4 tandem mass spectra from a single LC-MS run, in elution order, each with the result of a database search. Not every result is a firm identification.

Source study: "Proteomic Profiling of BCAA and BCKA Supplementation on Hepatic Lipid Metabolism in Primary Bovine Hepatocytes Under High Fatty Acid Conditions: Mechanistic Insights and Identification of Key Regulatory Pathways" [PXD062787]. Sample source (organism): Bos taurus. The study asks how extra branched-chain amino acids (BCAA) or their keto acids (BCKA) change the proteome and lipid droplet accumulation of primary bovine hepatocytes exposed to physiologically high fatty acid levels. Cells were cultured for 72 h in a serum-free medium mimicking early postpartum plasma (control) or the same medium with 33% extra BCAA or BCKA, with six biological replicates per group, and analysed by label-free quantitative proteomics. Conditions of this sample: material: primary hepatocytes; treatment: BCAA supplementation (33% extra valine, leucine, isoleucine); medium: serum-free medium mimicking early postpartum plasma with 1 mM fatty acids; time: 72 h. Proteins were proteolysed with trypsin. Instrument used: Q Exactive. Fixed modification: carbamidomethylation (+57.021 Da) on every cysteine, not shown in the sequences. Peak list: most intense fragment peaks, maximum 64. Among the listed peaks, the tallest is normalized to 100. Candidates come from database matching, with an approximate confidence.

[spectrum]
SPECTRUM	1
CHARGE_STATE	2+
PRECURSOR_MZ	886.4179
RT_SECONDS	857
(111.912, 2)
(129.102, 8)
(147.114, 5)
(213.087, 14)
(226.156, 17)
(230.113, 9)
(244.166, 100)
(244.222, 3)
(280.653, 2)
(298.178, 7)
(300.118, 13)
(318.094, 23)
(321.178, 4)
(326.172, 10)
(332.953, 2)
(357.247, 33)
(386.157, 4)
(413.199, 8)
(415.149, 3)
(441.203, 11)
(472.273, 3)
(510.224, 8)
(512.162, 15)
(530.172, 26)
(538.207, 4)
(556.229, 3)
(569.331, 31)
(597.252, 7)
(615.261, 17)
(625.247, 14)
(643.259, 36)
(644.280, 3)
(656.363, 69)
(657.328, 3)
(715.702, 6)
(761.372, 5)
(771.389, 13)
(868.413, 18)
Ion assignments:
- 129.102: y(1)-H2O+
- 147.114: y(1)+
- 226.156: y(2)-H2O+
- 244.166: y(2)+
- 298.178: y(3)-NH3+
- 615.261: a(6)+
- 625.247: b(6)-H2O+
- 643.259: b(6)+
Proposed peptides:
1) AESPEEWNLQSWAPK | low, 50%
Precursor neutral mass: 1770.821 Da

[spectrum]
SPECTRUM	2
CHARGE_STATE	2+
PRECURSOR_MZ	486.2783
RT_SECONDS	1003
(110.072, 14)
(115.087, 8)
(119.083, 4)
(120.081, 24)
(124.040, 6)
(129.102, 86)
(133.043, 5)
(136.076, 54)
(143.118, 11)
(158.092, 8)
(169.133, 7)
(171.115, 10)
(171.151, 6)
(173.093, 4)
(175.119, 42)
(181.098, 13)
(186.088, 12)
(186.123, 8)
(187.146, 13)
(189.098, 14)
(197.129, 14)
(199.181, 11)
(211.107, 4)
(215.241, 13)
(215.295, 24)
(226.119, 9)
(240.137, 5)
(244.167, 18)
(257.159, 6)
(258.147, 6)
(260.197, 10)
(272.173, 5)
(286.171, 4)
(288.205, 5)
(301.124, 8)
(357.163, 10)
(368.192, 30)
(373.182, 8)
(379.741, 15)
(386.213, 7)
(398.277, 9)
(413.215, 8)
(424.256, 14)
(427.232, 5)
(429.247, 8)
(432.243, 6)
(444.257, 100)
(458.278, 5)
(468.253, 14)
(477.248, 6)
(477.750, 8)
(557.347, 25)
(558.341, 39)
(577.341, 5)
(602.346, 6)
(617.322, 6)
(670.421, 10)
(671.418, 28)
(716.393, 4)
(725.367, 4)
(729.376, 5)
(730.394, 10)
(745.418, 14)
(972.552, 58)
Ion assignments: nothing assigned
Proposed peptides: unidentified
Precursor neutral mass: 970.542 Da

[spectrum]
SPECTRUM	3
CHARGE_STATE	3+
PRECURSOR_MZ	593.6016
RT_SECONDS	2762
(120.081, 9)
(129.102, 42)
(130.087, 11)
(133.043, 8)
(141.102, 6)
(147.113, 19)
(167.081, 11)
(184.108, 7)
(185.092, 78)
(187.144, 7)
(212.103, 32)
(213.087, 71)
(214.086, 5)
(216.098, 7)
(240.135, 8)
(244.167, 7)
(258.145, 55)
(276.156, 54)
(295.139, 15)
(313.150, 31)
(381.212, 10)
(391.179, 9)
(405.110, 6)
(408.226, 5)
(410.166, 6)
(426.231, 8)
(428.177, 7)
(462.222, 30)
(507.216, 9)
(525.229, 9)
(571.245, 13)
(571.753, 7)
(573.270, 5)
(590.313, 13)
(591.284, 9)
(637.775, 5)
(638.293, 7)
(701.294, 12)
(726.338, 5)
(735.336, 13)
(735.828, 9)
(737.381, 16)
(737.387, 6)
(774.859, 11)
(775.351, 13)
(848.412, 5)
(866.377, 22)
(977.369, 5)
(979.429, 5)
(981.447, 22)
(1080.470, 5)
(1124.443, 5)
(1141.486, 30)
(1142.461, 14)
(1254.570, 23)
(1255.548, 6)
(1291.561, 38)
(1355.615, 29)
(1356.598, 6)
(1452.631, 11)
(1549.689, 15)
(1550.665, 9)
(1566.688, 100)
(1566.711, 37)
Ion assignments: nothing assigned
Proposed peptides: not identified
Precursor neutral mass: 1777.783 Da

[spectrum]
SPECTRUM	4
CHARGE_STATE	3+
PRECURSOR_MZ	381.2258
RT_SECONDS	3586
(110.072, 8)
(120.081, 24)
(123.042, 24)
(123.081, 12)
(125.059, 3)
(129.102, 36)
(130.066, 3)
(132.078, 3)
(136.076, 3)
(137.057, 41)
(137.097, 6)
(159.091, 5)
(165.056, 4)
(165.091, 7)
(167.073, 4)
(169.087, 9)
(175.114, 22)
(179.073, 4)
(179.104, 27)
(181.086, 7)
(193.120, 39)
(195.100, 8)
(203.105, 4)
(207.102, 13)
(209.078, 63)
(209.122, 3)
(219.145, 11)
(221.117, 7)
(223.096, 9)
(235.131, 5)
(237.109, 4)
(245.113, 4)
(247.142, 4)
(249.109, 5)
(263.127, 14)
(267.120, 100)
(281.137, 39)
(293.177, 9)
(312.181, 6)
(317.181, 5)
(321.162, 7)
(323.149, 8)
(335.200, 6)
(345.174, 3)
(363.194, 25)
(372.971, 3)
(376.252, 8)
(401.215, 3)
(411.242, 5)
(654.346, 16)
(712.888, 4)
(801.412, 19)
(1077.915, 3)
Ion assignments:
- 110.072: H immonium
- 120.081: F immonium
- 159.091: W immonium
- 312.181: y(2)+
- 401.215: y(6)++
- 411.242: y(3)+
- 654.346: y(5)+
- 801.412: y(6)+
Proposed peptides:
1) IKVFGWVHR | low, 50%
Precursor neutral mass: 1140.656 Da